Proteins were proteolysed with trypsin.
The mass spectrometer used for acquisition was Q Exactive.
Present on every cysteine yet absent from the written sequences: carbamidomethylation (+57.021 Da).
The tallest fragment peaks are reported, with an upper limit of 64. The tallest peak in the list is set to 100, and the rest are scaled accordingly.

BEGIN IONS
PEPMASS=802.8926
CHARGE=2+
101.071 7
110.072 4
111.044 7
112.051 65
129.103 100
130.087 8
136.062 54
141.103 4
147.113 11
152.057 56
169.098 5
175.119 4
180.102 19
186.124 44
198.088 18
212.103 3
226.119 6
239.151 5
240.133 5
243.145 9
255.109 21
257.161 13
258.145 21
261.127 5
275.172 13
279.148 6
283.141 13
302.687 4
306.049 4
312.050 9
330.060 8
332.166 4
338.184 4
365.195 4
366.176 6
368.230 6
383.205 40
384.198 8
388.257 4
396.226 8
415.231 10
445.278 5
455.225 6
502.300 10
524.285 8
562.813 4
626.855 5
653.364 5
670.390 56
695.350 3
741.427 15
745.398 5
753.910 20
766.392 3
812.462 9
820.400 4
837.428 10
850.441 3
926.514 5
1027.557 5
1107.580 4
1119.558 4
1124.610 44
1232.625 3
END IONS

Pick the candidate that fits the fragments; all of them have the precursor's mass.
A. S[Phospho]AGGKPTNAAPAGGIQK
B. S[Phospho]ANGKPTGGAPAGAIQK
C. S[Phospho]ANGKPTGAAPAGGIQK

The answer is S[Phospho]AGGKPTNAAPAGGIQK, option A. Matched b and y fragment ions: 13 for A, 5 for B and 9 for C.

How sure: very strong
Annotation:
101.071 Imm-Q
129.103 y1-H2O
130.087 y1-NH3
147.113 y1
198.088 b3-H3PO4
226.119 PAG internal
240.133 AAP internal
243.145 GGK internal
255.109 b4-H3PO4
257.161 y2-H2O
258.145 y2-NH3
275.172 y2
283.141 PAGG internal
383.205 b5-H3PO4
388.257 y3
396.226 PAGGI internal
445.278 y4
455.225 PTNAA internal
502.300 y5
524.285 PAGGIQ internal
562.813 y12^2+
626.855 y13^2+
653.364 y7-NH3
670.390 y7
695.350 b8-H3PO4
741.427 y8
753.910 precursor-H3PO4^2+
766.392 b9-H3PO4
812.462 y9
837.428 b10-H3PO4
926.514 y10
1027.557 y11
1107.580 y12-NH3
1119.558 b14-H3PO4
1124.610 y12